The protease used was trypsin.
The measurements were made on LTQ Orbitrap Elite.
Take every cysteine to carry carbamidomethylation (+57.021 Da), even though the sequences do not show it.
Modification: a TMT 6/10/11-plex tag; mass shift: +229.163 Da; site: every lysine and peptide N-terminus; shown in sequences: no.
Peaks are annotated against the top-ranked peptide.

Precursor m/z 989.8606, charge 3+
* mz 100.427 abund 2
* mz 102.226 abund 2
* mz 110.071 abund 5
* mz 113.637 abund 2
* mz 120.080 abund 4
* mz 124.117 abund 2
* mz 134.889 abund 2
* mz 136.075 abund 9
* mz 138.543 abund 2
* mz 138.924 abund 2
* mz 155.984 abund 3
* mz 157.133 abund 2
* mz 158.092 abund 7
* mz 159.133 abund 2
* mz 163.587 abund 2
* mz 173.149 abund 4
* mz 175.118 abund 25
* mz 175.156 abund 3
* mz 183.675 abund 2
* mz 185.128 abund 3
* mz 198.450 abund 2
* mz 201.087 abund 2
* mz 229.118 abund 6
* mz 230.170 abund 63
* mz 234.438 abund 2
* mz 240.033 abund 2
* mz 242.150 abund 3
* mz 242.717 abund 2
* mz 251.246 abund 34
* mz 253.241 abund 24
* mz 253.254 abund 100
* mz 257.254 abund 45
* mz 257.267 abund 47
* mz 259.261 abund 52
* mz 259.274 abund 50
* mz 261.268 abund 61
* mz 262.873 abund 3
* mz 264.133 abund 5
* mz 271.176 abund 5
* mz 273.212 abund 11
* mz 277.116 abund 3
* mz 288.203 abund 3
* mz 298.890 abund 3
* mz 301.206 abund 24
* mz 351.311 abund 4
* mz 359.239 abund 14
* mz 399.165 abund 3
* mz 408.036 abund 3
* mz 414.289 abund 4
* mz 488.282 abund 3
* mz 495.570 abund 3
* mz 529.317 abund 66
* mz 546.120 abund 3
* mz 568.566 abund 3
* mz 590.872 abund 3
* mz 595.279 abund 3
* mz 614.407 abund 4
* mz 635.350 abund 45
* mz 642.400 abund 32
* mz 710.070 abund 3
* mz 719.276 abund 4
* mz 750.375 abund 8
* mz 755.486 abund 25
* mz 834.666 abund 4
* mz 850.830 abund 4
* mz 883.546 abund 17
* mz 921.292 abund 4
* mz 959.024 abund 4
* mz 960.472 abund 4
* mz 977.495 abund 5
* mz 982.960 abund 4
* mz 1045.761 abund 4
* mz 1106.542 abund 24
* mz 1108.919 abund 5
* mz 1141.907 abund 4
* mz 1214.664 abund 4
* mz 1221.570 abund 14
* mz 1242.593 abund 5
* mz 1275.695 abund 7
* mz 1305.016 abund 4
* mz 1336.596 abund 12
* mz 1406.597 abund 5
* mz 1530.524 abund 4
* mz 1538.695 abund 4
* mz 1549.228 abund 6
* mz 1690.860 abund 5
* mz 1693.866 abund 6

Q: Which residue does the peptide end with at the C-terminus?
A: Arginine, symbol R.

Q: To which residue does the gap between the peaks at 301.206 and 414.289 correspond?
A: The spacing comes out at 113.083. That corresponds to leucine or isoleucine (L/I), residue mass 113.084.

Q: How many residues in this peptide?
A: It has 21 residues.

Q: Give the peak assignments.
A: 120.080 = immonium F | 136.075 = immonium Y | 158.092 = y1-NH3 | 175.118 = y1 | 230.170 = intact tag | 271.176 = y2-NH3 | 273.212 = a1 | 288.203 = y2 | 301.206 = b1 | 359.239 = y3 | 414.289 = b2 | 488.282 = y4 | 529.317 = b3 | 614.407 = a4 | 635.350 = y5 | 642.400 = b4 | 750.375 = y6 | 755.486 = b5 | 883.546 = b6 | 960.472 = y8-NH3 | 977.495 = y8 | 1106.542 = y9 | 1221.570 = y10 | 1336.596 = y11 | 1693.866 = y12

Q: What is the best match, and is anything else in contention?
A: ALDLLQYIDKDDENIDFEALR (near certain)

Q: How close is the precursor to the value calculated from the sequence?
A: The expected m/z is 989.8620, making the error -1.4 ppm.